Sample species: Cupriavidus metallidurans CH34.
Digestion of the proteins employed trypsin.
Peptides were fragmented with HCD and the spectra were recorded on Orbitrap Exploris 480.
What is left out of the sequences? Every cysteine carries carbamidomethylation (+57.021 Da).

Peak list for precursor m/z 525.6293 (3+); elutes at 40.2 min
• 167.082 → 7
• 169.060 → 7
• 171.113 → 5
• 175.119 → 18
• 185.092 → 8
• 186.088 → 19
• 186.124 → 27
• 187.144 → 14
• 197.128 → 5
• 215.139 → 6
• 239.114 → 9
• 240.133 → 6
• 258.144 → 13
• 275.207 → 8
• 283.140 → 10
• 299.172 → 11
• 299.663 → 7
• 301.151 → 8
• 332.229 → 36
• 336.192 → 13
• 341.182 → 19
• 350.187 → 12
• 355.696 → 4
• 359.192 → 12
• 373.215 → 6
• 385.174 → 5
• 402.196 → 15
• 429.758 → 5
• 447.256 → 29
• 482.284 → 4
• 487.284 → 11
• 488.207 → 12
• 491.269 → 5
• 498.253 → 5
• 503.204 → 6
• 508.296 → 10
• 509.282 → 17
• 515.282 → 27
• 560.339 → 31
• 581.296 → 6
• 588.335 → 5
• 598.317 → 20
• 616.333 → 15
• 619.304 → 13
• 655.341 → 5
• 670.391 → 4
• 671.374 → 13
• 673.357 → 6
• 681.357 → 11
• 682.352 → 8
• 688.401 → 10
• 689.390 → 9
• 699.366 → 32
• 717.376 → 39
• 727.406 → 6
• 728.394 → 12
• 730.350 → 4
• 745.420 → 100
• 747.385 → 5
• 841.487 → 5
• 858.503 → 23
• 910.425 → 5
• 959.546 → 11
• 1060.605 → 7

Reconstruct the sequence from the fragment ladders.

The precursor ion (m/z 525.6293, charge 3+) has a neutral mass of 1573.866 Da.

y ions, from the C-terminus, starting at water plus a proton (19.018):
y2 275.207: +256.189 = tentatively K + K
y3 332.229: +57.022 = G
y4 447.256: +115.027 = D
y5 560.339: +113.083 = L/I
y6 688.401: +128.062 = Q
y7 745.420: +57.019 = G
y8 858.503: +113.083 = L/I
y9 959.546: +101.043 = T
y10 1060.605: +101.059 = T
From the last y ion to the whole peptide (MH+): 514.27 = an unassigned stretch

Stepping through the b ions from the N-terminus, beginning from a proton (1.007):
b2 258.144: +257.137 = a gap consistent with E + K, or R + T
b4 402.196: +144.052 = a gap consistent with G + S
b5 515.282: +113.086 = L/I
b6 616.333: +101.051 = T
b7 717.376: +101.043 = T

The steps fix [257.137][144.052]LTTLGQLDG[256.189], where a mass stands for residues that they leave open. L = Leu or Ile.

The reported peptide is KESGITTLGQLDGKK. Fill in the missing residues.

Gap 257.137 -> KE (257.138)
Gap 144.052 -> SG (144.053)
Gap 256.189 -> KK (256.190)
Calculated mass 1573.868 Da; observed 1573.866 Da.

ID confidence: very strong, 99%
Annotated peaks: 171.113 -> GI internal, 186.088 -> GQ internal, 186.124 -> GK internal, 187.144 -> IT-CO internal, 197.128 -> IT-H2O internal, 215.139 -> IT internal, 240.133 -> b2-H2O+, 258.144 -> b2+, 275.207 -> y2+, 299.172 -> LGQ internal, 299.663 -> b6-H2O++, 301.151 -> DGK internal, 332.229 -> y3+, 336.192 -> y6-NH3++, 350.187 -> b7-H2O++, 359.192 -> b7++, 373.215 -> y7++, 385.174 -> b4-NH3+, 402.196 -> b4+, 429.758 -> y8++, 447.256 -> y4+, 487.284 -> a5+, 498.253 -> b5-NH3+, 515.282 -> b5+, 560.339 -> y5+, 588.335 -> a6+, 598.317 -> b6-H2O+, 616.333 -> b6+, 670.391 -> y6-H2O+, 671.374 -> y6-NH3+, 688.401 -> y6+, 699.366 -> b7-H2O+, 717.376 -> b7+, 727.406 -> y7-H2O+, 728.394 -> y7-NH3+, 745.420 -> y7+, 858.503 -> y8+, 959.546 -> y9+, 1060.605 -> y10+